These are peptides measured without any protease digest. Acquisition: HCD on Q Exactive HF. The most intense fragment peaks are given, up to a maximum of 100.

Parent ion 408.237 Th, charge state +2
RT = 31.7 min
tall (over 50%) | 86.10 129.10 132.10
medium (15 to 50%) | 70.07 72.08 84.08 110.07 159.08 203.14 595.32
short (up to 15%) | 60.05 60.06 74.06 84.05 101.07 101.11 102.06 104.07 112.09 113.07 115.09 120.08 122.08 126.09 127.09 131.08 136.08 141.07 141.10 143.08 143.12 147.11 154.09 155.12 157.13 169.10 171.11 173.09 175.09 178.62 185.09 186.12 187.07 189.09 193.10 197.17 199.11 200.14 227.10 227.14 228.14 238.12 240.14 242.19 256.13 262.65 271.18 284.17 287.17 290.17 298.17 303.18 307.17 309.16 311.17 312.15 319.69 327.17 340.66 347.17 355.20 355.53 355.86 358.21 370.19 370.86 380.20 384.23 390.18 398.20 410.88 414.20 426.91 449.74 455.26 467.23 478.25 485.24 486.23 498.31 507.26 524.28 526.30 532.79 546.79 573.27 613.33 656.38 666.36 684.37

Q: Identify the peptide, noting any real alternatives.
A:
1) KASPAASAL | 99%

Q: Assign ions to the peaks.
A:
60.05: S immonium
70.07: P immonium
84.08: K-NH3 immonium
86.10: L/I immonium
101.11: a1
115.09: internal-AA-CO
131.08: internal-AS-CO
132.10: y1
141.07: internal-AS-H2O
141.10: internal-PA-CO
143.08: internal-AA
159.08: internal-AS
169.10: internal-PA
185.09: internal-SP
200.14: b2
203.14: y2
228.14: b5(2+)
238.12: internal-ASP-H2O
240.14: internal-PAA
256.13: internal-ASP
287.17: b3
290.17: y3
298.17: b7-H2O(2+)
307.17: b7(2+)
327.17: internal-ASPA
384.23: b4
398.20: internal-PAASA
455.26: b5
498.31: a6
526.30: b6
595.32: b7-H2O
613.33: b7
656.38: a8
666.36: b8-H2O
684.37: b8

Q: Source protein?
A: Serine/threonine-protein kinase ATR (ATR, Q13535), residues 1005 to 1013.

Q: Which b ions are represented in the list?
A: b2, b3, b4, b5, b6, b7 and b8.